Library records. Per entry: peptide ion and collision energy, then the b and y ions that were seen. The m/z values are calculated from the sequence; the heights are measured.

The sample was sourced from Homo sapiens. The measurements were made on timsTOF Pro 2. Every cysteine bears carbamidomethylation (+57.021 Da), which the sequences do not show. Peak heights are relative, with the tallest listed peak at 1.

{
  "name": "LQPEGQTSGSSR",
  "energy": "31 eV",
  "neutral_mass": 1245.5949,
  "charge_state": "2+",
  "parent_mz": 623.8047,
  "peakList": {"242.150": [0.508, "b2"],"493.237": [0.575, "y5"],"525.267": [0.450, "b5"],"653.325": [0.333, "b6"],"779.364": [0.483, "y8"],"908.407": [0.375, "y9"],"1005.460": [1.000, "y10"]}
}

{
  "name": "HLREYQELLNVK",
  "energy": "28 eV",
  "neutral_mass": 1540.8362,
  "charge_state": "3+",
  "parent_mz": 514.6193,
  "peakList": {"251.150": [0.643, "b2"],"414.212": [1.000, "b6++"],"473.308": [0.295, "y4"],"478.733": [0.857, "b7++"],"535.275": [0.473, "b8++"],"536.294": [0.295, "b4"],"586.392": [0.339, "y5"],"591.817": [0.661, "b9++"],"646.354": [0.464, "y10++"],"648.838": [0.232, "b10++"],"698.373": [0.402, "b11++"],"699.357": [0.330, "b5"],"702.896": [0.357, "y11++"],"715.435": [0.357, "y6"],"956.458": [0.188, "b7"],"1069.542": [0.714, "b8"],"1182.627": [0.241, "b9"],"1291.700": [0.473, "y10"],"1296.670": [0.402, "b10"]}
}

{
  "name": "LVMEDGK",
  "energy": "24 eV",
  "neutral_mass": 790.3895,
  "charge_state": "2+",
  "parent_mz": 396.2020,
  "peakList": {"319.161": [0.230, "y3"],"448.204": [0.149, "y4"],"473.243": [0.154, "b4"],"579.244": [1.000, "y5"],"588.270": [0.235, "b5"],"678.313": [0.296, "y6"]}
}

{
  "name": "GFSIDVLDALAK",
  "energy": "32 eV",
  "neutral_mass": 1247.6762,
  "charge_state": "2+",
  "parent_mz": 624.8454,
  "peakList": {"292.129": [0.511, "b3"],"517.298": [0.175, "y5"],"520.240": [0.219, "b5"],"630.382": [0.380, "y6"],"729.451": [0.518, "y7"],"732.393": [0.073, "b7"],"844.477": [1.000, "y8"],"957.562": [0.394, "y9"],"1044.594": [0.569, "y10"]}
}

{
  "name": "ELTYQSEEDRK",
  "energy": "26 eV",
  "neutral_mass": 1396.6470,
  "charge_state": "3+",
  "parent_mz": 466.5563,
  "peakList": {"243.134": [0.143, "b2"],"303.214": [0.177, "y2"],"338.667": [0.083, "y5++"],"344.182": [0.036, "b3"],"382.183": [0.148, "y6++"],"418.241": [0.148, "y3"],"446.212": [0.248, "y7++"],"527.744": [0.447, "y8++"],"547.283": [0.170, "y4"],"578.267": [1.000, "y9++"],"634.810": [0.290, "y10++"],"635.304": [0.138, "b5"],"676.326": [0.429, "y5"],"763.358": [0.333, "y6"],"891.417": [0.221, "y7"],"1054.480": [0.081, "y8"]}
}

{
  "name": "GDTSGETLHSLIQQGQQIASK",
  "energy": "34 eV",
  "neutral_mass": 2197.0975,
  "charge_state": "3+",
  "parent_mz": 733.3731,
  "peakList": {"274.103": [0.617, "b3"],"305.182": [0.862, "y3"],"418.266": [0.128, "y4"],"430.235": [0.255, "y8++"],"494.265": [0.840, "y9++"],"546.325": [0.468, "y5"],"547.199": [0.489, "b6"],"606.299": [0.819, "b12++"],"607.349": [0.575, "y11++"],"670.328": [0.968, "b13++"],"674.383": [0.511, "y6"],"719.394": [0.883, "y13++"],"731.405": [0.691, "y7"],"734.357": [0.691, "b14++"],"775.936": [0.809, "y14++"],"826.460": [0.340, "y15++"],"859.463": [1.000, "y8"],"890.927": [0.670, "b17++"],"890.981": [0.681, "y16++"],"919.492": [0.713, "y17++"],"947.469": [0.319, "b18++"],"963.008": [0.787, "y18++"],"985.422": [0.511, "b10"],"987.522": [0.245, "y9"],"1013.532": [0.266, "y19++"],"1098.506": [0.798, "b11"],"1100.606": [0.426, "y10"],"1211.590": [0.436, "b12"]}
}

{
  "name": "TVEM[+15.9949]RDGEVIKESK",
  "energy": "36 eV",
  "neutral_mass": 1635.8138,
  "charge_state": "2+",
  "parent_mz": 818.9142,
  "peakList": {"363.187": [1.000, "y3"],"703.435": [0.476, "y6"],"748.329": [0.268, "b6"],"934.393": [0.281, "b8"],"1146.546": [0.256, "b10"],"1274.641": [0.305, "b11"]}
}

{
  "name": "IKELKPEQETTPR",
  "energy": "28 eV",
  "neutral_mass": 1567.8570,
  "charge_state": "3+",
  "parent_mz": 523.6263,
  "peakList": {"242.186": [0.152, "b2"],"272.172": [0.209, "y2"],"371.229": [0.361, "b3"],"373.219": [0.152, "y3"],"474.267": [0.281, "y4"],"479.235": [0.464, "y8++"],"483.785": [0.149, "b8++"],"484.313": [0.215, "b4"],"543.283": [0.430, "y9++"],"548.306": [0.258, "b9++"],"599.825": [0.172, "y10++"],"603.310": [0.120, "y5"],"664.346": [0.802, "y11++"],"728.394": [0.524, "y12++"],"731.368": [0.358, "y6"],"838.503": [0.123, "b7"],"860.411": [0.086, "y7"],"957.464": [1.000, "y8"],"1085.559": [0.086, "y9"],"1198.643": [0.075, "y10"],"1327.685": [0.120, "y11"]}
}

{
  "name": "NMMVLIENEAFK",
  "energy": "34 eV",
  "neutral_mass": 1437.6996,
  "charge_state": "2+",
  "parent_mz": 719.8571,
  "peakList": {"246.091": [0.895, "b2"],"377.131": [0.779, "b3"],"476.200": [0.790, "b4"],"494.261": [0.589, "y4"],"589.284": [1.000, "b5"],"608.304": [0.432, "y5"],"737.346": [0.568, "y6"],"850.430": [0.842, "y7"],"963.515": [0.779, "y8"],"1062.583": [0.337, "y9"],"1193.623": [0.505, "y10"]}
}

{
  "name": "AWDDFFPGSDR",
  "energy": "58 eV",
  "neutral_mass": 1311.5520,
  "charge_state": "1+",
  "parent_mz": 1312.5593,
  "peakList": {"531.252": [0.653, "y5"],"635.246": [1.000, "b5"],"782.314": [0.500, "b6"],"825.389": [0.361, "y7"],"879.367": [0.139, "b7"],"940.416": [0.694, "y8"],"1055.443": [0.167, "y9"]}
}

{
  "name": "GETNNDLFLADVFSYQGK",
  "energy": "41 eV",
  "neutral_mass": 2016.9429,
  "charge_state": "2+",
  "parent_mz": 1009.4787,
  "peakList": {"516.205": [0.750, "b5"],"631.232": [0.923, "b6"],"729.357": [0.769, "y6"],"744.316": [0.269, "b7"],"891.384": [0.961, "b8"],"943.452": [0.231, "y8"],"1004.468": [0.961, "b9"],"1014.489": [0.212, "y9"],"1127.573": [0.654, "y10"],"1274.642": [1.000, "y11"],"1523.701": [0.654, "b14"]}
}